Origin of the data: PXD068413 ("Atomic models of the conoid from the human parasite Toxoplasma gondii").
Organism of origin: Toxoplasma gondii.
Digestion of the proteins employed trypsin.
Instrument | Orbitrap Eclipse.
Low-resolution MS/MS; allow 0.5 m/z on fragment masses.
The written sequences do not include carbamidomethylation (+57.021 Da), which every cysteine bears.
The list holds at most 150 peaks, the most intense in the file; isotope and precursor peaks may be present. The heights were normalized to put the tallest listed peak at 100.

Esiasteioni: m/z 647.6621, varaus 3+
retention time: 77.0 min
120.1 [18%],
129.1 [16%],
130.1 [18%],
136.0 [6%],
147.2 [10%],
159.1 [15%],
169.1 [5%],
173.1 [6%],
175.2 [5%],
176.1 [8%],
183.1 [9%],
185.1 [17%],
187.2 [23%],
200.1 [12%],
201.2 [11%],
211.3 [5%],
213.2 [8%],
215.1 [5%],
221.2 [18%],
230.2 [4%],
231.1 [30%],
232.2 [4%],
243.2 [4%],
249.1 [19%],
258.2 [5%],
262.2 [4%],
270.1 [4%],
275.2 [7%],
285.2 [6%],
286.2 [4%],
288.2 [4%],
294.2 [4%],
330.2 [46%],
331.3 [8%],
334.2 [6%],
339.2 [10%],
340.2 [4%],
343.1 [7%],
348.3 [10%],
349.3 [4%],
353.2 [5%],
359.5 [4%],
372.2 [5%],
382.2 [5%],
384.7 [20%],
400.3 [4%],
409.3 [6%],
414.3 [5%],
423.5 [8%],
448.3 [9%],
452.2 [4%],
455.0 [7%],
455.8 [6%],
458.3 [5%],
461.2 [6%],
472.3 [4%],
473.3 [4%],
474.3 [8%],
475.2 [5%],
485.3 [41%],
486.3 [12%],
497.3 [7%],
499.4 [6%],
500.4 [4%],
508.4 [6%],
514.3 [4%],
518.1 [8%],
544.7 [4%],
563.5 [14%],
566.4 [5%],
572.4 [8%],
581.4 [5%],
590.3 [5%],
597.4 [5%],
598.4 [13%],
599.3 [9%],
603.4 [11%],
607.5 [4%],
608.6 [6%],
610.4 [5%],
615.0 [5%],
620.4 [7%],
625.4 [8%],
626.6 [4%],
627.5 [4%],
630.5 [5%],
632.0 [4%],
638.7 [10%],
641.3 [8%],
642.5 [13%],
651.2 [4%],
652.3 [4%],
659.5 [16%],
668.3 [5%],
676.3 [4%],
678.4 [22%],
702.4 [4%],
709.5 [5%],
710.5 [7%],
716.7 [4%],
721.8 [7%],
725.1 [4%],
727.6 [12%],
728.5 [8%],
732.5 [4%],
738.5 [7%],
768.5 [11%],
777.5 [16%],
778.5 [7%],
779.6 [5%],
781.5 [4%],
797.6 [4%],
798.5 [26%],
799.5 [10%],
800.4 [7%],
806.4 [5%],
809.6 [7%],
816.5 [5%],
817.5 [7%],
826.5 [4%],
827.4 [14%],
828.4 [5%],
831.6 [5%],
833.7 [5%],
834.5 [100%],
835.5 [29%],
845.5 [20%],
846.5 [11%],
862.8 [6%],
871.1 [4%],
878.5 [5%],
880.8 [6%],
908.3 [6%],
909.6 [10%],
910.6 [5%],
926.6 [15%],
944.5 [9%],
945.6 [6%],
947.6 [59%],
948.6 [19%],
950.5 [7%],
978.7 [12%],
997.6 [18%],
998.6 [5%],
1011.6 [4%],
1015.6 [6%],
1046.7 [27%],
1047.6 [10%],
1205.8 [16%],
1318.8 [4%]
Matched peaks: y1-NH3 (130.1) | y1 (147.2) | Imm-W (159.1) | a2 (185.1) | b2 (213.2) | y2 (275.2) | b8 2+ (330.2) | b4-H2O (353.2) | b5 (458.3) | y4 (485.3) | y4 isotope (486.3) | b12-H2O 2+ (563.5) | b7 or b12 2+ (572.4) | y5-NH3 (581.4) | y5 (598.4) | b8-H2O (641.3) | y6-H2O (709.5) | y6 (727.6) | b16-H2O 2+ (768.5) | y7 (798.5) | y7 isotope (799.5) | b9 (845.5) | b9 isotope (846.5) | y8-NH3 (909.6) | y8-NH3 isotope (910.6) | y8 (926.6) | b10 (944.5) | b10 isotope (945.6) | y9 (997.6) | y9 isotope (998.6) | b11 (1015.6)
Call: DPSASGGSWVAQAELPLQK [98%]
Modifications: none
Chemical formula: C85H133N23O29
Theoretical neutral mass: 1939.9640 Da
Matched intensity: 27%
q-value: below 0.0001
Precursor neutral mass: 1939.964 Da
Residues the ladder does not order: D1-P2, S3-S5, G6-S8, P16-L17